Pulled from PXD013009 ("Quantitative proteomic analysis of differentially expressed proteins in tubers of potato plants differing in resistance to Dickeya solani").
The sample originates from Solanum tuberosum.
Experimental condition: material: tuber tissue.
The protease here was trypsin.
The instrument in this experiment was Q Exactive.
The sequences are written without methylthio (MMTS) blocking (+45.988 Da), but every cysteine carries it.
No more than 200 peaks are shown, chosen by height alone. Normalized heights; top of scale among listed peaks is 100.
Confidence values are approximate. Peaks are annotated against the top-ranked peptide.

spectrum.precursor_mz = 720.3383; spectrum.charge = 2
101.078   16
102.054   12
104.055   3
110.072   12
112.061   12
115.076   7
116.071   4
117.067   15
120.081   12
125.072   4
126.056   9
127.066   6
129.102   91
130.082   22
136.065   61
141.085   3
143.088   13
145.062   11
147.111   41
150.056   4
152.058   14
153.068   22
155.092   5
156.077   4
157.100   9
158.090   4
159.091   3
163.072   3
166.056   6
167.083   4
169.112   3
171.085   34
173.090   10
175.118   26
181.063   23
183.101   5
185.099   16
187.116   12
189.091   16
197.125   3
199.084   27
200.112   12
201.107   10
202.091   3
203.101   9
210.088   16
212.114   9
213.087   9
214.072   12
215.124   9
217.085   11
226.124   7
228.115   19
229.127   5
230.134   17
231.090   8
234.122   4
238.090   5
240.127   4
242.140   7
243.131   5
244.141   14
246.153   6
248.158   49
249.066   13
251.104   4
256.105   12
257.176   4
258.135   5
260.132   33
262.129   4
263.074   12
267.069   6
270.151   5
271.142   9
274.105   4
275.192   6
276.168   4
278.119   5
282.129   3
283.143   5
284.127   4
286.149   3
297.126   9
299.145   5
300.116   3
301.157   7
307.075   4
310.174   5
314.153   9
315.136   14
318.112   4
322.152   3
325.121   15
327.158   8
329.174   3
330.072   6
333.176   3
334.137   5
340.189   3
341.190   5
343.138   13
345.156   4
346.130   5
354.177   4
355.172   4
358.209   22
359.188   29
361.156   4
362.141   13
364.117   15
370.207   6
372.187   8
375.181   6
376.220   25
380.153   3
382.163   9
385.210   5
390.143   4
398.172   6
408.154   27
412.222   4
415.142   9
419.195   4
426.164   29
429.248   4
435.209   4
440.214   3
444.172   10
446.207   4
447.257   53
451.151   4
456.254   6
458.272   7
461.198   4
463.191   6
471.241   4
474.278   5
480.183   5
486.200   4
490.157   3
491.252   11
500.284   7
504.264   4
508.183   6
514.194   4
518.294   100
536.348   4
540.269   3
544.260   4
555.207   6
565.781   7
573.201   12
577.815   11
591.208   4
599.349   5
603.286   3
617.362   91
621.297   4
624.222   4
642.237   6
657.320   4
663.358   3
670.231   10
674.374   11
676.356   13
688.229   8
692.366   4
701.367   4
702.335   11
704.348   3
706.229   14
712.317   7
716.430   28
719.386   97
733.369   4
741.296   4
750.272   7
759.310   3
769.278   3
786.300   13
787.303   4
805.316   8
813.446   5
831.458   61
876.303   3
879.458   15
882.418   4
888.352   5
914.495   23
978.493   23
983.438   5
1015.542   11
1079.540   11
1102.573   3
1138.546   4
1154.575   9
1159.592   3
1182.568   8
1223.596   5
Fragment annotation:
147.111: y1 +K
248.158: y2 +T
376.220: y3 +Q
447.257: y4 +A
518.294: y5 +A
617.362: y6 +V
716.430: y7 +V
831.458: y8 +D
978.493: y9 +M(+15.99)
1079.540: y10 +T
540.269: y10++
1223.596: y12 +GS
217.085: b2 +ES
274.105: b3 +G
129.102: y1-H2O
358.209: y3-H2O
429.248: y4-H2O
500.284: y5-H2O
599.349: y6-H2O
813.446: y8-H2O
914.495: y9-CH4SO
1015.542: y10-CH4SO
1102.573: y11-CH4SO
1159.592: y12-CH4SO
444.172: b5-H2O
591.208: b6-H2O
706.229: b7-H2O
102.054: a1
271.142: int. AAQ
362.141: int. M(+15.99)DV
364.117: int. TM(+15.99)D
370.207: int. VAAQ
372.187: int. AAQT
385.210: int. DVVA
451.151: int. STM(+15.99)D
104.055: imm. M
Proposed sequence: ESGSTM(+15.99)DVVAAQTK
P(correct): 99%
Competing matches: nothing close
Formula: C57H98N16O25S; Precursor error: +0.7 ppm; Share of listed intensity explained: 35%; Bond coverage: 12 of 13; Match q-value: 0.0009; Observed mass: 1438.662 Da; Order not fixed by the main ion series: E1-S2